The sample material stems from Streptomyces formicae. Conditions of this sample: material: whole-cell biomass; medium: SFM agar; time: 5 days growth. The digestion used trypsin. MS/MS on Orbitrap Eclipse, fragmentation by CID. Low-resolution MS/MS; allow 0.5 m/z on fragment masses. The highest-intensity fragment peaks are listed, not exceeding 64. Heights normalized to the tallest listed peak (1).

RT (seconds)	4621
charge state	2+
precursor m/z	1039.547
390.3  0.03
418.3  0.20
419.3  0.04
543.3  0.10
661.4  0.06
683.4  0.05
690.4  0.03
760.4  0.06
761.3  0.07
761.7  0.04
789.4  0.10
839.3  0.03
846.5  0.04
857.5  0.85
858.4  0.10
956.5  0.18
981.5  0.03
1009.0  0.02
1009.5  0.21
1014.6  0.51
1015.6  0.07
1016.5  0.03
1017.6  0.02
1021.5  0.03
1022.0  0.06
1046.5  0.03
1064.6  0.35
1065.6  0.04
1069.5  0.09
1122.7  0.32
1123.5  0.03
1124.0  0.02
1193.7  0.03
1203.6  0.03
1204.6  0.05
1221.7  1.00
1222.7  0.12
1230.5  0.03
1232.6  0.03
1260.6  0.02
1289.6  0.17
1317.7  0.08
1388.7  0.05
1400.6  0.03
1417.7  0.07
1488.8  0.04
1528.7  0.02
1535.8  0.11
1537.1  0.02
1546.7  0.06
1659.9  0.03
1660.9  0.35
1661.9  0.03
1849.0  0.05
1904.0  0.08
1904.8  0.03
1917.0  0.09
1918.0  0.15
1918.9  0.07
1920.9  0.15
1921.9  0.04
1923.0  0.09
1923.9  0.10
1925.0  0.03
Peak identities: 390.3 [a1]; 418.3 [b1 or y4]; 661.4 [b3]; 760.4 [y8]; 761.3 [a4]; 789.4 [b4]; 839.3 [y9-18]; 846.5 [b5]; 857.5 [y9]; 858.4 [y9 isotope]; 956.5 [y10]; 981.5 [a6]; 1009.5 [b6]; 1069.5 [y11]; 1122.7 [b7]; 1193.7 [a8]; 1203.6 [b8-18]; 1204.6 [b8-17]; 1221.7 [b8]; 1222.7 [b8 isotope]; 1232.6 [y12]; 1289.6 [y13]; 1400.6 [y14-17]; 1417.7 [y14]; 1488.8 [b11]; 1528.7 [y15-18]; 1546.7 [y15]; 1660.9 [y16 or b13]; 1904.0 [b16]; 1904.8 [b16 isotope]
First choice: (+304.21)-LNEQGYIVPGLGDAGDR
Confidence: 99%
Alternatives: none
Modified residues: a TMTpro tag on the N-terminus
Monoisotopic mass: 2077.0765 Da
Cleavages seen: 10 of 16
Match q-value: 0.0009
Precursor neutral mass: 2077.079 Da
Order not shown by the fragments: L1-N2, G10-L11, G12-D16